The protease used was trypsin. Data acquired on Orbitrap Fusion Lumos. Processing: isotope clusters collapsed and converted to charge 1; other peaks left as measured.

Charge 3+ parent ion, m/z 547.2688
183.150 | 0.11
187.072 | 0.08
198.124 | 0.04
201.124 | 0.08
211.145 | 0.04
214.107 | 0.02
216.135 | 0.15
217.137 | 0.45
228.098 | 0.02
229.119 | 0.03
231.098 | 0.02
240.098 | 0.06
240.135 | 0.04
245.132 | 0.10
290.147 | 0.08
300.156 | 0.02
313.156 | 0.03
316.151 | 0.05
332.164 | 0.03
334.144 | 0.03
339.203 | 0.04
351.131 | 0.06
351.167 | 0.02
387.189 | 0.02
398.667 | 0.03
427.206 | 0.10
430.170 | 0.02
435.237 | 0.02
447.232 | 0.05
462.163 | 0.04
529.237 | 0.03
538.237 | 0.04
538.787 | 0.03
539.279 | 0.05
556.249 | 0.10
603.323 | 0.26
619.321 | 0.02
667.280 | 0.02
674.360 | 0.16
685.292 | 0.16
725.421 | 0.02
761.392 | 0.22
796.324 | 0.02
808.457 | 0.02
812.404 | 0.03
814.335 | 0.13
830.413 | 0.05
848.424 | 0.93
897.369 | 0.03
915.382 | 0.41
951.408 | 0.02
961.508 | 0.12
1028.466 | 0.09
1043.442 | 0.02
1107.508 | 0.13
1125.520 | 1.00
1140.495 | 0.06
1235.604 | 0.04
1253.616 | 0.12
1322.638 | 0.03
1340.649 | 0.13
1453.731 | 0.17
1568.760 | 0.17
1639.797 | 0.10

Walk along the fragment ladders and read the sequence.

Precursor m/z 547.2688, charge 3+, neutral mass 1638.785 Da.

y ladder from the C-terminus, baseline water + proton = 19.018:
y2 290.147: +271.129 = a gap that may be D + R (this step gives no order)
y3 427.206: +137.059 = H
y4 556.249: +129.043 = E
y5 685.292: +129.043 = E
y6 814.335: +129.043 = E
y7 915.382: +101.047 = T
y8 1028.466: +113.084 = L/I
y9 1125.520: +97.054 = P
y10 1253.616: +128.096 = K
y11 1340.649: +87.033 = S
y12 1453.731: +113.082 = L/I
y13 1568.760: +115.029 = D
Delta mass, final y ion to intact peptide (MH+): 71.03 = A

From the N-terminus, the b series, with one proton (1.007) as its origin:
b ion 187.072: +186.065 = a gap that may be W, or A + D, or E + G (this step gives no order)
b ion 300.156: +113.084 = L/I
b ion 387.189: +87.033 = S
b ion 725.421: +338.232 = an unassigned stretch

Putting the steps together: ADLSKPLTEEEH<gap 271.129>. This is not a full sequence. Read L as L or I.

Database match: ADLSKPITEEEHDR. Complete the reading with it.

The gap of 271.129 is DR, calculated 271.128.
Whole peptide: calculated 1638.785 Da, measured 1638.785.

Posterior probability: 0.99
Peak annotations:
mz,ion
183.150,int(PI-CO)
187.072,b2
198.124,int(SK-H2O)
201.124,int(LS)
211.145,int(PI)
214.107,y3^2+
216.135,int(SK)
229.119,int(DL)
231.098,int(TE)
290.147,y2
300.156,b3
316.151,int(DLS)
334.144,y5-H2O^2+
387.189,b4
398.667,y6-H2O^2+
427.206,y3
538.237,y4-H2O
556.249,y4
667.280,y5-H2O
685.292,y5
725.421,b7
796.324,y6-H2O
808.457,b8-H2O
814.335,y6
897.369,y7-H2O
915.382,y7
1028.466,y8
1107.508,y9-H2O
1125.520,y9
1235.604,y10-H2O
1253.616,y10
1322.638,y11-H2O
1340.649,y11
1453.731,y12
1568.760,y13
1639.797,precursor